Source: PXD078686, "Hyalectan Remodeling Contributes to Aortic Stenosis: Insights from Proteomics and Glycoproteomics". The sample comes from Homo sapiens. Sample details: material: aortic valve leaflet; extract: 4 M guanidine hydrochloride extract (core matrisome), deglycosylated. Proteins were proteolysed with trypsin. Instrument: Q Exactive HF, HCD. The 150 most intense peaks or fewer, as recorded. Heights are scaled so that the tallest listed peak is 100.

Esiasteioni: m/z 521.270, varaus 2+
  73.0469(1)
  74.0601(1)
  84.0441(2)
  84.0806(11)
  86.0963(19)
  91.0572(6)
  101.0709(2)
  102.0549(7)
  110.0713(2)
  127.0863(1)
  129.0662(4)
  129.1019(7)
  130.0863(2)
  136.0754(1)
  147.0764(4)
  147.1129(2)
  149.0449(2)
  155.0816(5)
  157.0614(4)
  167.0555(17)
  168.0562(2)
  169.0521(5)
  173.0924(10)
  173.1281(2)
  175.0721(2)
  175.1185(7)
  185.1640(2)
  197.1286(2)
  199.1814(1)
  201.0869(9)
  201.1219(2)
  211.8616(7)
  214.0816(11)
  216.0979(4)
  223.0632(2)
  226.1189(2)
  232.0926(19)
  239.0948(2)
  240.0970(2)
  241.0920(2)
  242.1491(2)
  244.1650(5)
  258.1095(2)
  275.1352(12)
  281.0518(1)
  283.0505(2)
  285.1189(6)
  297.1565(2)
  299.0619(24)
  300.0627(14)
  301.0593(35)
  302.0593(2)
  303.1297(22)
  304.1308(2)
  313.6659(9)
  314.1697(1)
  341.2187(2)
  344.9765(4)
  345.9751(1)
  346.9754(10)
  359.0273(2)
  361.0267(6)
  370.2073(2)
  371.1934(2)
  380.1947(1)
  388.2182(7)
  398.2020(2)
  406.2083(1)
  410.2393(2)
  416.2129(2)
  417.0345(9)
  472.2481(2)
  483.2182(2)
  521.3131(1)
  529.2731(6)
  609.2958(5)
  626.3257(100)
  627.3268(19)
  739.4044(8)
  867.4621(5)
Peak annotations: y1 at 175.1185 | y4 at 472.2481 | y5 at 529.2731 | y6 at 626.3257 | y6 2+ at 313.6659 | y7 at 739.4044 | y7 2+ at 370.2073 | y9 at 867.4621 | b2 at 175.0721 | b3 at 232.0926 | b4 at 303.1297 | b5 at 416.2129 | y6-NH3 at 609.2958 | b2-H2O at 157.0614 | b3-H2O at 214.0816 | b4-H2O at 285.1189 | b5-H2O at 398.2020 | a2 at 147.0764 | a4 at 275.1352 | a5 at 388.2182 | int. GA-CO at 101.0709 | int. PG-CO at 127.0863 | int. GA at 129.0662 | int. PG at 155.0816 | int. AE-CO at 173.0924 | int. AE at 201.0869 | int. SGA at 216.0979 | int. GPA at 226.1189 | int. GAL at 242.1491 | imm E-H2O at 84.0441 | imm L/I at 86.0963 | imm E at 102.0549 | b4 iso1 at 304.1308 | y6 2+ iso1 at 314.1697 | y6 iso1 at 627.3268
Likeliest peptide: SSGALPGPAER 0.99
Mods: none; Calculated mass: 1040.5251 Da; Explained intensity: 61%; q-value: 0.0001; Order not fixed by the main ion series: P8-E10